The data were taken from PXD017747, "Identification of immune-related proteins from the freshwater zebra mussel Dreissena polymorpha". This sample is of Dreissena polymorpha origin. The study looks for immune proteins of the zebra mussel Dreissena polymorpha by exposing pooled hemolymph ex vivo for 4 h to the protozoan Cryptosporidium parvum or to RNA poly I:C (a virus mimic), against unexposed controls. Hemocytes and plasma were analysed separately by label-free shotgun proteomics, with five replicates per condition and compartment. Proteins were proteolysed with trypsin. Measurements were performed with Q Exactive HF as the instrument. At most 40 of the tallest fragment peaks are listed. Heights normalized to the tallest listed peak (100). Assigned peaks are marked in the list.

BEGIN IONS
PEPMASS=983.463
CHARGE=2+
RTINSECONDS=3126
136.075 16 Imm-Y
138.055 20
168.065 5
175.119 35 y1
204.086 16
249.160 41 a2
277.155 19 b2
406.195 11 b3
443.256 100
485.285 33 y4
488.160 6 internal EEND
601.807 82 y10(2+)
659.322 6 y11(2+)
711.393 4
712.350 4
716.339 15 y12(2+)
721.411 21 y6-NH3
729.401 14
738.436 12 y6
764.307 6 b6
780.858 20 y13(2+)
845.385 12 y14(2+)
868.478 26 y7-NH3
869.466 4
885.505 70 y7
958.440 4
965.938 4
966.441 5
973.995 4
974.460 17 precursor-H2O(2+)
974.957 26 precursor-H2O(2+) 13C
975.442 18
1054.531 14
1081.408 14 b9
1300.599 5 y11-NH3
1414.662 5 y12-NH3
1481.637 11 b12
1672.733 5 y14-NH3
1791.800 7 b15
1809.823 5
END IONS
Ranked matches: {"YIEENDMADFPRPVNR": 0.99}
Formula: C85H128N24O28S
Calculated mass: 1964.9051 Da
Bonds covered: 9 of 15
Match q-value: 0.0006
Source protein: Methenyltetrahydrofolate synthase domain-containing protein (DPMN_070751, A0A9D3Z3N2)
Measured neutral mass: 1964.911 Da
Residues whose order the peaks leave open: Y1-I2, M7-D9, P11-R12, P13-N15